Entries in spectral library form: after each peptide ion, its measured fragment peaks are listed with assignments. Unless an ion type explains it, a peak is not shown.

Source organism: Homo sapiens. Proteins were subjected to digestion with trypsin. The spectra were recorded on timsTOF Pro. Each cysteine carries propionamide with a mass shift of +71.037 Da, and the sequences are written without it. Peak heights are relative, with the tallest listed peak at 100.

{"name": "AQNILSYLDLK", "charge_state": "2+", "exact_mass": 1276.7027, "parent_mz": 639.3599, "mz": [260.197, 296.138, 297.125, 314.148, 341.218, 375.224, 399.237, 427.232, 428.251, 488.305, 523.296, 531.295, 651.375, 738.403, 851.487, 946.561, 964.569, 1060.601, 1061.583, 1078.605], "relInt": [4.7, 5.5, 9.4, 35.9, 17.2, 6.9, 6.9, 9.4, 7.2, 23.0, 4.9, 5.6, 29.6, 72.0, 100.0, 6.2, 12.2, 8.1, 5.5, 42.3], "ion": ["y(2)", "b(3)-H2O", "b(3)-NH3", "b(3)", "int NIL", "y(3)", "a(4)", "b(4)", "int NILS", "y(4)", "b(5)-NH3", "y(9)-NH3^2", "y(5)", "y(6)", "y(7)", "y(8)-H2O", "y(8)", "y(9)-H2O", "y(9)-NH3", "y(9)"]}
Confidence: 99%

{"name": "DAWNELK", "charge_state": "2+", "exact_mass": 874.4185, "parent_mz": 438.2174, "mz": [260.200, 336.673, 345.185, 357.179, 371.228, 373.156, 389.241, 429.700, 430.176, 470.171, 485.278, 486.258, 487.194, 503.285, 543.257, 616.234, 672.338, 689.359, 760.398], "relInt": [17.2, 4.0, 2.6, 13.7, 16.6, 3.0, 15.7, 2.5, 32.3, 3.8, 3.7, 22.4, 4.8, 71.4, 3.9, 2.9, 17.6, 100.0, 4.3], "ion": ["y(2)", "y(5)-NH3^2", "y(5)^2", "int NEL", "y(3)-H2O", "b(3)", "y(3)", "precursor-NH3^2", "int WNE", "b(4)-NH3", "y(4)-H2O", "y(4)-NH3", "b(4)", "y(4)", "int WNEL", "b(5)", "y(5)-NH3", "y(5)", "y(6)"]}
Confidence: 95%